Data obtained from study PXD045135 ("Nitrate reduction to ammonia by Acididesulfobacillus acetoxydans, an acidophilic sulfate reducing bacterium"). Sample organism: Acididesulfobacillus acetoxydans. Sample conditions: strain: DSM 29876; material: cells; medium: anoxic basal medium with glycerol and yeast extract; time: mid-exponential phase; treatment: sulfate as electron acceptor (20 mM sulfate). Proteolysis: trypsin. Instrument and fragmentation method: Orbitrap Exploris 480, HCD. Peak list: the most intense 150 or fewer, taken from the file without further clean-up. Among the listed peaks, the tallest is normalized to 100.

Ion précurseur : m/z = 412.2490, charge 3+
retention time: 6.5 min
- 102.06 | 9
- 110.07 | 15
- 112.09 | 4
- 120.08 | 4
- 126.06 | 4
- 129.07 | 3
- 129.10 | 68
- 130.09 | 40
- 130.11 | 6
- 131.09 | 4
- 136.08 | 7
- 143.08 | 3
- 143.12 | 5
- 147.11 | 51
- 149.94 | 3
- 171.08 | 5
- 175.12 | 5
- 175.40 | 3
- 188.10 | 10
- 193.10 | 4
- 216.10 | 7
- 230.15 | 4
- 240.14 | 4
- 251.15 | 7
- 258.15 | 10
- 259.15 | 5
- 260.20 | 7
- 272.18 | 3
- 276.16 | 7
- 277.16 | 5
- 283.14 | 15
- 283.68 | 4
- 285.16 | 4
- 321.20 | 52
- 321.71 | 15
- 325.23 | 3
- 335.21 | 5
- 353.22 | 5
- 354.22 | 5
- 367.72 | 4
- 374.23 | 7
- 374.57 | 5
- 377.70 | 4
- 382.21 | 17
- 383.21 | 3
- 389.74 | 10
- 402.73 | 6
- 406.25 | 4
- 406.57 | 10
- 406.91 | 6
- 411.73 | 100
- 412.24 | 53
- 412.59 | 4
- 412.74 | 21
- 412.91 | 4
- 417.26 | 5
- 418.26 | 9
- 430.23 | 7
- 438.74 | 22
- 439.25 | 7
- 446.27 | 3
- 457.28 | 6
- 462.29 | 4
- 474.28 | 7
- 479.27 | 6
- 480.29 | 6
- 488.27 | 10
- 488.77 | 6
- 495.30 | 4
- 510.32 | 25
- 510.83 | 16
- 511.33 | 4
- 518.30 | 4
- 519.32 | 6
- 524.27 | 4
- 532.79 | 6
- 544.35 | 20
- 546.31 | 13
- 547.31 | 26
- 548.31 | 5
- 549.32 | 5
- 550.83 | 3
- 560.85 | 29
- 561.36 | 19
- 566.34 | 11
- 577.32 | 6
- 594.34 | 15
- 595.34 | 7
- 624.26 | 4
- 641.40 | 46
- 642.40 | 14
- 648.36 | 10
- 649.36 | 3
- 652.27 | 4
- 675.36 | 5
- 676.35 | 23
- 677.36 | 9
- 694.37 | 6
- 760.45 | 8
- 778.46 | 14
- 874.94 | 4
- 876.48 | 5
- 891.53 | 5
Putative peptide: NTKLHPGQVIK
Reliability: 99%
Other possibilities: n/a
Modified residues: none | Monoisotopic mass: 1233.7194 Da | Species: Acididesulfobacillus acetoxydans | Measured neutral mass: 1233.725 Da | Residues the ladder does not order: G7-Q8
Labelled peaks: 147.11 y1 +K | 260.20 y2 +I | 544.35 y5 +GQV | 641.40 y6 +P | 321.20 y6++ | 778.46 y7 +H | 389.74 y7++ | 446.27 y8++ +L | 510.32 y9++ +K | 560.85 y10++ +T | 374.23 y10+++ | 216.10 b2 +NT | 457.28 b4 +KL | 594.34 b5 +H | 876.48 b8 +PGQ | 438.74 b8++ | 488.27 b9++ +V | 129.10 y1-H2O | 130.09 y1-NH3 | 577.32 b5-NH3 | 430.23 b8-NH3++ | 479.27 b9-H2O++ | 188.10 a2 | 566.34 a5 | 406.25 precursor-H2O+++ | 406.57 precursor-NH3+++ | 230.15 internal TK | 251.15 internal LH | 283.14 internal PGQ | 285.16 internal GQV | 382.21 internal PGQV | 495.30 internal PGQVI | 110.07 imm(H) | 130.11 y1-H2O M+1 | 131.09 y1-NH3 M+1 | 321.71 y6++ M+1 | 374.57 y10+++ M+1 | 383.21 internal PGQV M+1 | 406.91 precursor-NH3+++ M+1 | 488.77 b9++ M+1 | 595.34 b5 M+1 | 642.40 y6 M+1